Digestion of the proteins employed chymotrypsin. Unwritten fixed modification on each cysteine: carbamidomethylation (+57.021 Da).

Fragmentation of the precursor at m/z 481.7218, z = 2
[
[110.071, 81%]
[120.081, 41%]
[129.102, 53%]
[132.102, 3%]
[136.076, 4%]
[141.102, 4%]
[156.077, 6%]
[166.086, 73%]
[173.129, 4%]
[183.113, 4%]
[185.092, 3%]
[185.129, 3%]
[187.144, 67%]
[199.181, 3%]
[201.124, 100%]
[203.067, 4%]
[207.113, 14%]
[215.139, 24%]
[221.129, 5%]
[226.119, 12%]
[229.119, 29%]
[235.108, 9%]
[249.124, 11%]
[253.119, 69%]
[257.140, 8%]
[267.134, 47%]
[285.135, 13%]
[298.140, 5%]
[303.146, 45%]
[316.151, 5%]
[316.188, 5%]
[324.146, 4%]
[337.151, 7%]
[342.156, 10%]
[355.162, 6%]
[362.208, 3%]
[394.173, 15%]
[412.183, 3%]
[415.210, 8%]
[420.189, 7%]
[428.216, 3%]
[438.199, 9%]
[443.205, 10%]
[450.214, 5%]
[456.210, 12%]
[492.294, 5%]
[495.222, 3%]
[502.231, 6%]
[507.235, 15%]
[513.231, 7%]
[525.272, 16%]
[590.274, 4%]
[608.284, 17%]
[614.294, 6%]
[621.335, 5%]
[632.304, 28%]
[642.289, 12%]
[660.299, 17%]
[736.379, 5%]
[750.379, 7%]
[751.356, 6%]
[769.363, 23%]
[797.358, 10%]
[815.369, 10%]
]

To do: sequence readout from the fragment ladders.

Charge 2+ and m/z 481.7218 put the neutral mass of the precursor at 961.429 Da.

The y-ion series, read from the C-terminus, with a start of 19.018 (water plus a proton):
y1 166.086: +147.068 = F
y2 303.146: +137.060 = H
y3 450.214: +147.068 = F
y4 507.235: +57.021 = G
y5 608.284: +101.049 = T
y6 736.379: +128.095 = K
From the last y ion up to MH+: 226.06 = a stretch of undetermined residues

Series: b; read from: N-terminus; start: a proton (1.007):
b ion 355.162: +354.155 = a stretch of undetermined residues
b ion 456.210: +101.048 = T
b ion 513.231: +57.021 = G
b ion 660.299: +147.068 = F
b ion 797.358: +137.059 = H
Between the last b ion and the whole peptide (MH+ - H2O): 147.07 = F

So far the sequence reads <226.06>KTGFHF, with masses in place of the unread parts.

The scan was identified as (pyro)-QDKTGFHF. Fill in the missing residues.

(pyro)-QD accounts for the 226.06 gap (calc. 226.059).
Whole peptide: calculated 961.429 Da, measured 961.429.

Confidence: very strong, 99%
Annotation: Imm-H 110.07 | Imm-F 120.08 | y1 166.09 | y2-H2O 285.14 | y2 303.15 | b3-H2O 337.15 | int. GFH 342.16 | b3 355.16 | a4 428.22 | b4-H2O 438.20 | int. TGFH 443.21 | y3 450.21 | b4 456.21 | b5-H2O 495.22 | y4 507.24 | b5 513.23 | y5-H2O 590.27 | y5 608.28 | a6 632.30 | b6-H2O 642.29 | b6 660.30 | y6 736.38 | a7 769.36 | b7 797.36